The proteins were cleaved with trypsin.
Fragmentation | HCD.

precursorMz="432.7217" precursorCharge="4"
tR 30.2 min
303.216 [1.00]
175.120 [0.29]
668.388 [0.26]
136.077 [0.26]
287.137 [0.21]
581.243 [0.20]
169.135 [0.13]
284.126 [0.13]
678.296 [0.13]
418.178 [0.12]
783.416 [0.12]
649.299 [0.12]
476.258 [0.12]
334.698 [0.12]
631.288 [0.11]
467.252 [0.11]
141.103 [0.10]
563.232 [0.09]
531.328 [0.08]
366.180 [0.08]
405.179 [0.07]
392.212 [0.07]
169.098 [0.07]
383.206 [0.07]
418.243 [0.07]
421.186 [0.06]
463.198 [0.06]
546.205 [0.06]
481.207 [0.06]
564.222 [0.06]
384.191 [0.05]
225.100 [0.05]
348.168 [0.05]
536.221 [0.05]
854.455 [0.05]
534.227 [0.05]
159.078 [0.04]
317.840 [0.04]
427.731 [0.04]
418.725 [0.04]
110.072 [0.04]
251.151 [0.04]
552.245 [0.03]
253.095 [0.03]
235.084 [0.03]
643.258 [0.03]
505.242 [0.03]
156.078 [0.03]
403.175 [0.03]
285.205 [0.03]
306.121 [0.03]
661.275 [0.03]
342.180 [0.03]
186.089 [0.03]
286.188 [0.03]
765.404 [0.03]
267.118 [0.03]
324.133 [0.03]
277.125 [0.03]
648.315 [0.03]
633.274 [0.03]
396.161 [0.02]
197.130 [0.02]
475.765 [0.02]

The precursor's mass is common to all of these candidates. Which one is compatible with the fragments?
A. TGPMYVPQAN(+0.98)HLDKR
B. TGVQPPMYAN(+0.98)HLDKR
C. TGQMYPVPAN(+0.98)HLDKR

Answer C: TGQMYPVPAN(+0.98)HLDKR. Matching the b and y ions to the spectrum gives 12 for A, 11 for B and 17 for C.

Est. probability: 99%
Fragment matches:
- Imm-H, 110.072
- Imm-Y, 136.077
- PA-CO internal, 141.103
- b2, 159.078
- PA internal, 169.098
- PV-CO internal, 169.135
- y1, 175.120
- GQ internal, 186.089
- PV internal, 197.130
- N(+0.98)H-CO internal, 225.100
- HL internal, 251.151
- N(+0.98)H internal, 253.095
- PAN(+0.98) internal, 284.126
- y2-H2O, 285.205
- y2-NH3, 286.188
- b3, 287.137
- y2, 303.216
- y8 3+, 317.840
- AN(+0.98)H internal, 324.133
- y5 2+, 334.698
- N(+0.98)HL internal, 366.180
- y6-H2O 2+, 383.206
- y6 2+, 392.212
- b4, 418.178
- y3, 418.243
- y7-H2O 2+, 418.725
- PAN(+0.98)H internal, 421.186
- y7 2+, 427.731
- y8-H2O 2+, 467.252
- y8 2+, 476.258
- N(+0.98)HLD internal, 481.207
- y4, 531.328
- b5-H2O, 563.232
- b5, 581.243
- PAN(+0.98)HLD internal, 649.299
- b6-NH3, 661.275
- y5, 668.388
- b6, 678.296
- y6-H2O, 765.404
- y6, 783.416
- y7, 854.455